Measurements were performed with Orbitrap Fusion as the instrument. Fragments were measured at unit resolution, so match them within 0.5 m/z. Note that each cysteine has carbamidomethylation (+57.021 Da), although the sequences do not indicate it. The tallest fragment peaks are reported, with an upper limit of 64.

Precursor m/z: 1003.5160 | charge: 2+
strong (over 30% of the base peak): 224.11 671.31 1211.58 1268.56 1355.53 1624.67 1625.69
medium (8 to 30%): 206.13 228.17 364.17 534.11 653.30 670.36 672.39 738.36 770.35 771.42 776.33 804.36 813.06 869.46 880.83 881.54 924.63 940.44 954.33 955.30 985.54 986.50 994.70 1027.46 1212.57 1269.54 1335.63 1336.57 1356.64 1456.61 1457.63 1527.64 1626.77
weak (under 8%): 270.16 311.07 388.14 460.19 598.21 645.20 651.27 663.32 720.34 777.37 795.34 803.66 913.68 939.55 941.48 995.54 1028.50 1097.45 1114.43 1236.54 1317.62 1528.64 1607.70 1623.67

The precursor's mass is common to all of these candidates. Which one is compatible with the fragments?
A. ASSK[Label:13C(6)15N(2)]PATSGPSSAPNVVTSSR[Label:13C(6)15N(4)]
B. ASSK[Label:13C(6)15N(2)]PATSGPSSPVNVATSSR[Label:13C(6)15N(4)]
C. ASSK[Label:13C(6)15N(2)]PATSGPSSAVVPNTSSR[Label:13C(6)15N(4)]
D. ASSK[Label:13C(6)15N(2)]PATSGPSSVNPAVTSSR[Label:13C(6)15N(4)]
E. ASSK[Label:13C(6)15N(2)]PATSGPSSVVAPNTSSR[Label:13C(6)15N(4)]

Answer: C

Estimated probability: 99%
Ion assignments: 460.19: y4 | 671.31: y6 | 770.35: y7 | 869.46: y8 | 940.44: y9 | 1027.46: y10 | 1114.43: y11 | 1211.58: y12 | 1268.56: y13 | 1355.53: y14 | 1456.61: y15 | 1527.64: y16 | 1624.67: y17 | 813.06: y17++ | 880.83: y18++ | 924.63: y19++ | 651.27: b7 | 738.36: b8 | 795.34: b9 | 1236.54: b14 | 1335.63: b15 | 653.30: y6-H2O | 1097.45: y11-NH3 | 1607.70: y17-NH3 | 228.17: b3-H2O | 364.17: b4-H2O | 720.34: b8-H2O | 1317.62: b15-H2O | 994.70: precursor-H2O++ | 672.39: y6 isotope | 771.42: y7 isotope | 941.48: y9 isotope | 1028.50: y10 isotope | 1212.57: y12 isotope | 1269.54: y13 isotope | 1336.57: b15 isotope | 1356.64: y14 isotope | 1457.63: y15 isotope | 1625.69: y17 isotope